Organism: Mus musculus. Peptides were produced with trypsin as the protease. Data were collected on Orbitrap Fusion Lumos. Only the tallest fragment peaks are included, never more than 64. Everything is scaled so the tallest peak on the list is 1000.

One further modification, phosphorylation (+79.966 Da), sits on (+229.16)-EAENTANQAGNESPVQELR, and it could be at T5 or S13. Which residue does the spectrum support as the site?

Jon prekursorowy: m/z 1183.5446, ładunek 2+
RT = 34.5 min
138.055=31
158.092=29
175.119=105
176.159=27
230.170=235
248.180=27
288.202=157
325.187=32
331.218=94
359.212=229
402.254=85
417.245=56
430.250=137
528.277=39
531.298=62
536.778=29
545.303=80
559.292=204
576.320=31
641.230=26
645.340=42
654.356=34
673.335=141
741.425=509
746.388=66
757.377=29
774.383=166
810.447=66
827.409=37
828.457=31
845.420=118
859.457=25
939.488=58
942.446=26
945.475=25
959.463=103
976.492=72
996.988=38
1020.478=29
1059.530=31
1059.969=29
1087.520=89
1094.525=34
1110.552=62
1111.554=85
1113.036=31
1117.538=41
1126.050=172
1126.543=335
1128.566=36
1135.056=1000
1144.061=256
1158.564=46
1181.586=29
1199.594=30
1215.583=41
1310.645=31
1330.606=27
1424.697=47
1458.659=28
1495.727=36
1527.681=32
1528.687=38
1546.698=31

S13 carries the modification: (+229.16)-EAENTANQAGNES(+79.97)PVQELR. On the basis of b5 at 774.383, b6 at 845.420 and b7 at 959.463, the site that fits is S13, not T5.

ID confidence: secure, 99%
Ions assigned: 158.092 = y1-NH3 | 175.119 = y1 | 230.170 = tag ion | 288.202 = y2 | 325.187 = internal-PVQ | 331.218 = a1 | 359.212 = b1 | 402.254 = a2 | 417.245 = y3 | 430.250 = b2 | 528.277 = y4-NH3 | 531.298 = a3 | 545.303 = y4 | 559.292 = b3 | 645.340 = a4 | 673.335 = b4 | 741.425 = y6 | 746.388 = a5 | 774.383 = b5 | 810.447 = y7-H3PO4 | 827.409 = b6-H2O | 845.420 = b6 | 939.488 = y8-H3PO4 | 959.463 = b7 | 1059.530 = a8 | 1087.520 = b8 | 1110.552 = y10-H3PO4 | 1111.554 = y10-H3PO4 13C | 1158.564 = b9 | 1181.586 = y11-H3PO4 | 1215.583 = b10 | 1458.659 = b12 | 1527.681 = b13-H3PO4 | 1528.687 = b13-H3PO4 13C